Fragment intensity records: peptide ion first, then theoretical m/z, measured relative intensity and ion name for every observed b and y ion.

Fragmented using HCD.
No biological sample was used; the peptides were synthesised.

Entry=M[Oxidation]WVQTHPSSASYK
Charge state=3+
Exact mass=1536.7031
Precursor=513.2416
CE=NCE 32
147.113 (23) [y1] 310.176 (8) [y2] 334.122 (14) [b2] 370.185 (41) [y7^2] 397.208 (4) [y3]
433.190 (10) [b3] 438.714 (10) [y8^2] 489.238 (10) [y9^2] 553.267 (13) [y10^2] 555.277 (11) [y5]
602.801 (39) [y11^2] 642.309 (19) [y6] 695.841 (8) [y12^2] 739.362 (100) [y7] 876.421 (12) [y8]
977.469 (12) [y9]

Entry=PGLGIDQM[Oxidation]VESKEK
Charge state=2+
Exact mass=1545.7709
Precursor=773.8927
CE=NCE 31
147.113 (65) [y1] 155.081 (100) [b2] 268.166 (59) [b3] 276.155 (41) [y2] 325.187 (82) [b4]
404.250 (18) [y3] 438.271 (29) [b5] 491.282 (53) [y4] 553.298 (65) [b6] 620.325 (29) [y5]
640.314 (12) [y11^2] 681.357 (12) [b7] 696.856 (24) [y12^2] 700.840 (18) [b13^2] 719.393 (35) [y6]
725.366 (24) [y13^2] 828.392 (6) [b8] 866.429 (12) [y7] 927.460 (12) [b9] 994.487 (41) [y8]
1056.503 (12) [b10] 1109.514 (53) [y9] 1222.598 (12) [y10] 1279.620 (35) [y11] 1400.673 (6) [b13]

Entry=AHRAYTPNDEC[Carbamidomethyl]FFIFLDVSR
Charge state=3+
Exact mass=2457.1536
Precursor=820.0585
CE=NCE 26
175.119 (5) [y1] 209.103 (4) [b2] 262.151 (9) [y2] 361.219 (10) [y3] 365.204 (2) [b3]
436.242 (2) [b4] 456.228 (2) [b8^2] 476.246 (26) [y4] 513.741 (27) [b9^2] 572.313 (2) [y9^2]
578.263 (29) [b10^2] 589.330 (27) [y5] 599.305 (13) [b5] 652.329 (6) [y10^2] 658.278 (49) [b11^2]
700.353 (23) [b6] 731.812 (58) [b12^2] 736.399 (100) [y6] 805.346 (77) [b13^2] 849.483 (63) [y7]
861.888 (44) [b14^2] 879.911 (17) [y14^2] 911.448 (6) [b8] 930.435 (5) [y15^2] 935.422 (14) [b15^2]
991.965 (8) [b16^2] 996.551 (61) [y8] 1026.475 (8) [b9] 1049.478 (4) [b17^2] 1143.620 (28) [y9]
1155.518 (12) [b10] 1303.650 (13) [y10] 1315.548 (5) [b11] 1432.693 (2) [y11] 1462.617 (2) [b12]